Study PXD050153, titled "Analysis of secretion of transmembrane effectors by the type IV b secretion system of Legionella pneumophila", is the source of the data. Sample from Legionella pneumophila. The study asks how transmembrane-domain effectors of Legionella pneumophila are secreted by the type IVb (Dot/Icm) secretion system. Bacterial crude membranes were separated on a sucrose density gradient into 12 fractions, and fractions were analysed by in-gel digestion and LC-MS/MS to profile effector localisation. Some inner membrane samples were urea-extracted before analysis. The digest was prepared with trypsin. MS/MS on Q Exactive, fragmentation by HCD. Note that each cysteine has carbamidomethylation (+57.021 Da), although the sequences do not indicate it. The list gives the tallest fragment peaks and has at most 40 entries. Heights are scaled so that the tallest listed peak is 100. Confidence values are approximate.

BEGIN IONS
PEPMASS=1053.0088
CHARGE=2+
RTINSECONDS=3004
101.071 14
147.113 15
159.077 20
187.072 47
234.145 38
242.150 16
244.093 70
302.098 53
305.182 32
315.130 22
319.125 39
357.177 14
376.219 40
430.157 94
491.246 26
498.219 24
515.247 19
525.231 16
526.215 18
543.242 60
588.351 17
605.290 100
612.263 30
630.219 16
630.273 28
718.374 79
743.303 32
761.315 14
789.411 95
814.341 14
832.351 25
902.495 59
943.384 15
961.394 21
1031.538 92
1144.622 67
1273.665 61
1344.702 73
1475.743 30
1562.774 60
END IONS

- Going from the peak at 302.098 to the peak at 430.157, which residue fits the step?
  A residue mass of 128.059, that of glutamine (Q), matches the observed gap of 128.059.

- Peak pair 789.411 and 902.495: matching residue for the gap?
  With a residue mass of 113.084, leucine or isoleucine (L/I) matches the gap of 113.084.

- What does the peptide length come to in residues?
  20 residues.

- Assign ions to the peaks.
    605.290 y6+
  789.411 y8+
  430.157 b4+
  1031.538 y10+
  718.374 y7+
  1344.702 y13+
  244.093 int. DQ
  1144.622 y11+
  1273.665 y12+
  1562.774 y15+
  543.242 b5+
  902.495 y9+
  302.098 b3+
  187.072 b2+
  376.219 y4+
  234.145 y2+
  743.303 b7-H2O+
  305.182 y3+
  1475.743 y14+
  612.263 b6-H2O+
  630.273 b6+
  491.246 y5+
  832.351 b8+
  315.130 int. ADQ
  961.394 b9+
  159.077 a2+
  515.247 a5+
  526.215 b5-NH3+
  242.150 int. QL
  525.231 b5-H2O+
  943.384 b9-H2O+
  147.113 y1+
  101.071 immonium Q
  357.177 int. DQL
  814.341 b8-H2O+
  761.315 b7+

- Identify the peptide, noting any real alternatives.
  1) DADQLSMAEIELAINDAASK | confident

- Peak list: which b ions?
  b2, b3, b4, b5, b6, b7, b8 and b9.

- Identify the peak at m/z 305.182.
  The peak at m/z 305.182 is y3+: the last 3 residues (ASK), charge 1+.

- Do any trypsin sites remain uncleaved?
  None.

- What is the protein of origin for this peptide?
  Dihydrolipoyllysine-residue succinyltransferase component of 2-oxoglutarate dehydrogenase complex (C3928_03330, A0A2S6F615), residues 290 to 309; number of other genes with the same peptide: 2.